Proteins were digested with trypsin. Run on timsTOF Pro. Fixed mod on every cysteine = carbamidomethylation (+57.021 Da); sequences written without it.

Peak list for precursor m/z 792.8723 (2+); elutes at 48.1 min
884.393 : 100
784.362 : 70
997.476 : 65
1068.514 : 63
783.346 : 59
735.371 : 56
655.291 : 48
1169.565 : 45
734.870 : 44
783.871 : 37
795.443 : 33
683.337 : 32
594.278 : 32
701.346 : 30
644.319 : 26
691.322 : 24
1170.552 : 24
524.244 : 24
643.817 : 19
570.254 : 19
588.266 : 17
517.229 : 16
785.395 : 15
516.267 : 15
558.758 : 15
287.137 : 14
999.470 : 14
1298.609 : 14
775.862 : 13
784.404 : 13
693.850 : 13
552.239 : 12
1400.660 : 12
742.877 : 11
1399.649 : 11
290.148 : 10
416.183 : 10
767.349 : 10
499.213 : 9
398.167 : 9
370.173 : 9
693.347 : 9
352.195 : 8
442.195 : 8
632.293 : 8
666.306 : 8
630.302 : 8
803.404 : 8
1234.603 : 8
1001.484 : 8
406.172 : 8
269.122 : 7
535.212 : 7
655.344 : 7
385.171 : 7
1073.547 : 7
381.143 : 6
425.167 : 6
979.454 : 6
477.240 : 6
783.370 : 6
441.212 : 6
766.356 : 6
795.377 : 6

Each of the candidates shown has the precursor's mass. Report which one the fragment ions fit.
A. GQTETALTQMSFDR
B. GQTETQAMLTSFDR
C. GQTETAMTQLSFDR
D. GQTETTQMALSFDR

A

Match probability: 0.99
Annotation: 290.148: y2, 524.244: y4, 655.291: y5, 783.346: y6, 884.393: y7, 997.476: y8, 1068.514: y9, 1169.565: y10, 1298.609: y11, 1399.649: y12, 287.137: b3, 416.183: b4, 517.229: b5, 588.266: b6, 701.346: b7, 979.454: y8-H2O, 691.322: y12-H2O^2, 269.122: b3-H2O, 398.167: b4-H2O, 499.213: b5-H2O, 570.254: b6-H2O, 683.337: b7-H2O, 783.871: parent-H2O^2, 784.362: parent-NH3^2, 1400.660: y12 isotope